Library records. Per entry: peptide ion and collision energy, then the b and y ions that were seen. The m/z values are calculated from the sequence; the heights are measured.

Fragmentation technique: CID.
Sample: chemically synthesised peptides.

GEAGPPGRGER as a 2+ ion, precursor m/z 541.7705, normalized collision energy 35
175.119 46 y(1)
187.071 28 b(2)
258.108 20 b(3)
287.656 2 y(5)++
304.162 10 y(2)
336.183 8 y(6)++
361.183 45 y(3)
384.709 82 y(7)++
390.193 24 b(9)++
412.183 4 b(5)
413.220 141 y(8)++
448.738 999 y(9)++
454.715 46 b(10)++
517.284 157 y(4)
566.257 14 b(7)
574.306 31 y(5)
671.358 29 y(6)
722.358 80 b(8)
768.411 13 y(7)
779.379 7 b(9)
825.433 20 y(8)
908.422 178 b(10)

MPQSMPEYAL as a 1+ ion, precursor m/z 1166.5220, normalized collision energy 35
357.159 16 b(3)
366.202 23 y(3)
444.191 125 b(4)
495.245 19 y(4)
575.232 512 b(5)
592.298 999 y(5)
672.284 9 b(6)
723.338 228 y(6)
801.327 155 b(7)
810.370 86 y(7)
938.429 90 y(8)
964.390 710 b(8)
1035.427 931 b(9)
1035.482 931 y(9)

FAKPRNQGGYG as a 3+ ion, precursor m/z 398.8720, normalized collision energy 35
219.113 14 b(2)
239.103 40 y(2)
296.124 3 y(3)
300.684 1 b(5)++
347.208 1 b(3)
353.146 4 y(4)
357.706 3 b(6)++
421.735 8 b(7)++
424.704 3 y(8)++
450.246 15 b(8)++
478.757 365 b(9)++
481.204 2 y(5)
488.752 27 y(9)++
524.270 18 y(10)++
560.288 999 b(10)++
595.247 1 y(6)
714.405 1 b(6)
848.401 1 y(8)
956.506 1 b(9)

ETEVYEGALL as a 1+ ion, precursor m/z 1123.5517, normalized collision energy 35
316.223 1 y(3)
360.140 2 b(3)
373.245 1 y(4)
459.209 9 b(4)
502.287 26 y(5)
622.272 26 b(5)
665.350 54 y(6)
751.314 57 b(6)
764.419 22 y(7)
808.336 24 b(7)
879.373 496 b(8)
893.461 41 y(8)
992.457 999 b(9)
994.509 9 y(9)

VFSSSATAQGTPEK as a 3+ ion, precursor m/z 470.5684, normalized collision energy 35
147.113 27 y(1)
187.108 2 y(3)++
237.632 2 y(4)++
247.144 999 b(2)
276.155 16 y(2)
330.172 36 y(6)++
334.176 71 b(3)
365.690 52 y(7)++
373.208 51 y(3)
416.214 115 y(8)++
421.208 54 b(4)
474.256 5 y(4)
495.249 3 y(10)++
531.277 126 y(5)
538.765 42 y(11)++
579.277 214 b(6)
582.281 194 y(12)++
655.815 20 y(13)++
659.336 104 y(6)
680.325 110 b(7)
730.373 34 y(7)
751.362 46 b(8)
831.421 4 y(8)
879.421 8 b(9)
936.442 1 b(10)
1076.522 2 y(11)

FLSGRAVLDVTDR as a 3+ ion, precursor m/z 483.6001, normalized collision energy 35
175.119 10 y(1)
196.100 1 y(3)++
245.635 7 y(4)++
261.160 102 b(2)
281.161 2 b(5)++
290.146 8 y(2)
303.148 12 y(5)++
316.679 2 b(6)++
348.192 10 b(3)
359.690 30 y(6)++
366.214 31 b(7)++
391.194 79 y(3)
405.213 7 b(4)
409.224 40 y(7)++
422.756 48 b(8)++
490.262 34 y(4)
529.803 30 b(10)++
551.304 37 y(10)++
561.314 9 b(5)
580.327 7 b(11)++
594.820 999 y(11)++
605.289 93 y(5)
632.352 10 b(6)
637.841 4 b(12)++
651.362 51 y(12)++
718.373 37 y(6)
731.420 31 b(7)
817.441 1 y(7)
844.504 9 b(8)
888.479 1 y(8)
959.531 7 b(9)
1044.580 1 y(9)
1058.599 1 b(10)

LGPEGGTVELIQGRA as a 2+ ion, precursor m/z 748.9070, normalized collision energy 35
246.156 7 y(2)
268.166 6 b(3)
303.178 88 y(3)
393.727 1 y(7)++
397.208 41 b(4)
431.236 230 y(4)
443.261 1 y(8)++
454.230 17 b(5)
511.251 17 b(6)
522.296 1 y(10)++
544.320 175 y(5)
612.299 20 b(7)
615.328 4 y(12)++
657.404 153 y(6)
663.854 999 y(13)++
692.365 203 y(14)++
704.383 238 b(14)++
711.367 50 b(8)
786.447 326 y(7)
840.410 56 b(9)
885.515 170 y(8)
953.494 87 b(10)
986.563 103 y(9)
1043.584 159 y(10)
1066.578 119 b(11)
1100.606 292 y(11)
1194.636 67 b(12)
1229.648 26 y(12)
1251.658 9 b(13)
1326.701 8 y(13)
1383.723 2 y(14)